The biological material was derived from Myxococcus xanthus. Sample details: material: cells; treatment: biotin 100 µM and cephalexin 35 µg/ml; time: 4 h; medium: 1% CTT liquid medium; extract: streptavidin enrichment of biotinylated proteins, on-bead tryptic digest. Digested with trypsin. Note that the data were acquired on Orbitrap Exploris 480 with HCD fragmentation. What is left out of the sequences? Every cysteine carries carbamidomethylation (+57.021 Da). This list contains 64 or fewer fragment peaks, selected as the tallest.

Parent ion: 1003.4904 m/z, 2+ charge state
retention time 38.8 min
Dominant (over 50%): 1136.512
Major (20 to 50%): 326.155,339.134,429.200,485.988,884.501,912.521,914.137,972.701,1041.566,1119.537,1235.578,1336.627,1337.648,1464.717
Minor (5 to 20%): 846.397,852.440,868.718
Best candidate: ADELLQTVGEAMTSAWQR
Posterior probability: 0.90
Not ruled out: none close
PTMs: none | Formula: C85H136N24O30S | Calculated monoisotopic mass: 2004.9575 Da | Backbone bonds with an ion: 4 of 17 | Protein: Response regulator/chemotaxis protein CheW (MXAN_6032, Q1CZK6) | Protein positions: 107-124 | Taxon: Myxococcus xanthus | Precursor neutral mass: 2004.966 Da
What each peak is: 1136.512 is y10; 1235.578 is y11; 1336.627 is y12; 429.200 is b4; 852.440 is b8-H2O